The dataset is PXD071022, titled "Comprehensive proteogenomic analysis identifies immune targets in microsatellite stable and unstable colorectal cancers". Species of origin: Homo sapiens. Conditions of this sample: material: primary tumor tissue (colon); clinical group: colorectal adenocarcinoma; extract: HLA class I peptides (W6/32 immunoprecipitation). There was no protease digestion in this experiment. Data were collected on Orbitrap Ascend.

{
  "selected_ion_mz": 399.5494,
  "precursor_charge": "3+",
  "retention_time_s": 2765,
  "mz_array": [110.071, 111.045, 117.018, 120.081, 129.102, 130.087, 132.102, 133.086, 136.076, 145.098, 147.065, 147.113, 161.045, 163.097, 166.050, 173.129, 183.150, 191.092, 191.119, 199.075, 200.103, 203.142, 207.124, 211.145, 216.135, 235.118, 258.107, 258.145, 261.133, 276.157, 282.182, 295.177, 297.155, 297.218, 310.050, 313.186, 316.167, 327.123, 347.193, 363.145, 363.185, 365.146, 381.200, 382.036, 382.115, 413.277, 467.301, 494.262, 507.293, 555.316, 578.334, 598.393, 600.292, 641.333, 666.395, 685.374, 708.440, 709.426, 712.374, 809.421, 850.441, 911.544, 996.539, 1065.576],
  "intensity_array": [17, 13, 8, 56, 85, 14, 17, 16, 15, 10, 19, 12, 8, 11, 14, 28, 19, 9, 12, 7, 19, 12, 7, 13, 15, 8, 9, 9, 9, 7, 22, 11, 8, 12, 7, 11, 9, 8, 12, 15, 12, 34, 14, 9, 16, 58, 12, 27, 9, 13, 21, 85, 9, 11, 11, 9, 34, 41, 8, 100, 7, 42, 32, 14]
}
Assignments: {"immonium F": 120.081, "y1-H2O": 129.102, "y1-NH3": 130.087, "a2": 145.098, "y1": 147.113, "y2-H2O": 258.145, "y2": 276.157, "internal SKP-H2O": 295.177, "internal SKP": 313.186, "internal PAF": 316.167, "y3": 347.193, "y4": 494.262, "y5": 641.333, "b7-H2O": 685.374, "y6": 712.374, "y7": 809.421, "b8": 850.441}
Likeliest peptide: ATSKPAFFAEK [almost certain]
Modified residues: none; Theoretical neutral mass: 1195.6237 Da; Share of listed intensity explained: 32%; Backbone bonds with an ion: 7 of 10; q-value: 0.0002; Protein match: Annexin A1 (ANXA1, P04083); Location: 271-281; Taxon: Homo sapiens; Neutral mass: 1195.626 Da